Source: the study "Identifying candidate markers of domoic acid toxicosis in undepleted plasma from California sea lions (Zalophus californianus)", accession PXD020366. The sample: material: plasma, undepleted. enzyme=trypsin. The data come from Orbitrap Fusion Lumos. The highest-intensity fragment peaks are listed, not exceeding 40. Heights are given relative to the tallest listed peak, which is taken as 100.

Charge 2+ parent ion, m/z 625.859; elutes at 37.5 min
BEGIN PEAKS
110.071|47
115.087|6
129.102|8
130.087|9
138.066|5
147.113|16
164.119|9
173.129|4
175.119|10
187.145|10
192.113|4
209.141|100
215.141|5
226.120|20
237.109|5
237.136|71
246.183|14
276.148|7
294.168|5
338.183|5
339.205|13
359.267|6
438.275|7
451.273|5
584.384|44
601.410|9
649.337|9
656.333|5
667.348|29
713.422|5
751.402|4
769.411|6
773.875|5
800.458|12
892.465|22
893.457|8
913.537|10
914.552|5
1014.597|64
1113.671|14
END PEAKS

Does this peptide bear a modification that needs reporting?
No, there is none to report.

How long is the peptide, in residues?
It has 11 residues.

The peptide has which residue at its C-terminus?
Lysine, written K.

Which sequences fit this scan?
HVTLSEPQIVK, confident, 99%

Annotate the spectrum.
110.071 [Imm-H], 129.102 [y1-H2O], 130.087 [y1-NH3], 147.113 [y1], 187.145 [int(TL-CO)], 209.141 [a2], 215.141 [int(TL)], 226.120 [int(PQ)], 237.136 [b2], 246.183 [y2], 338.183 [b3], 339.205 [int(PQI)], 359.267 [y3], 438.275 [int(PQIV)], 451.273 [b4], 584.384 [y5], 649.337 [b6-H2O], 667.348 [b6], 713.422 [y6], 800.458 [y7], 892.465 [b8], 913.537 [y8], 1014.597 [y9], 1113.671 [y10]